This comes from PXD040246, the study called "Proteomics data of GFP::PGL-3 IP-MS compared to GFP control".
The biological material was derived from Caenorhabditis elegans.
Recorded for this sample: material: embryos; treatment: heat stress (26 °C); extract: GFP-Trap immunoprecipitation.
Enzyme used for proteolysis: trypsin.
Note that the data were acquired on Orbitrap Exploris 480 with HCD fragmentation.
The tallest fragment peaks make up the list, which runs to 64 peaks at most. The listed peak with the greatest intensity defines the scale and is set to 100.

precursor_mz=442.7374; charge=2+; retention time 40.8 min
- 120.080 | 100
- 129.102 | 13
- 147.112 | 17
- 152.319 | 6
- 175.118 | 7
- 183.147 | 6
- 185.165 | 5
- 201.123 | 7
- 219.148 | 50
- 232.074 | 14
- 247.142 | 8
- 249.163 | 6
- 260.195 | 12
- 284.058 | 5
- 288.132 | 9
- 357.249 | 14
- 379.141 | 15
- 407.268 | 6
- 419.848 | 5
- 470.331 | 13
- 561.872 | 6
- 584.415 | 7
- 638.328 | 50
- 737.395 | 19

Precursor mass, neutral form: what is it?
A neutral mass of 883.460 Da follows from (m/z − 1.00728) × 2.

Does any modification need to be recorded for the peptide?
Modified: yes (carbamidomethylation on C4).

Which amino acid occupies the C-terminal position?
It is lysine (K).

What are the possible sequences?
FVAC[Carbamidomethyl]FLK
Reliability: 99%

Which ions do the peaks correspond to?
120.080,imm. F
129.102,y1-18
147.112,y1
219.148,a2
232.074,int(AC[Carbamidomethyl])
247.142,b2
260.195,y2
379.141,int(AC[Carbamidomethyl]F)
638.328,y5
737.395,y6

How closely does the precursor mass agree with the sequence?
The error is -2.7 ppm, given a calculated m/z of 442.7386.

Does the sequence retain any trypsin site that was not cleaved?
Missed cleavages: none.

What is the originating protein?
Ribosomal RNA processing protein 1 homolog (rrp-1, Q18674), residues 92 to 98.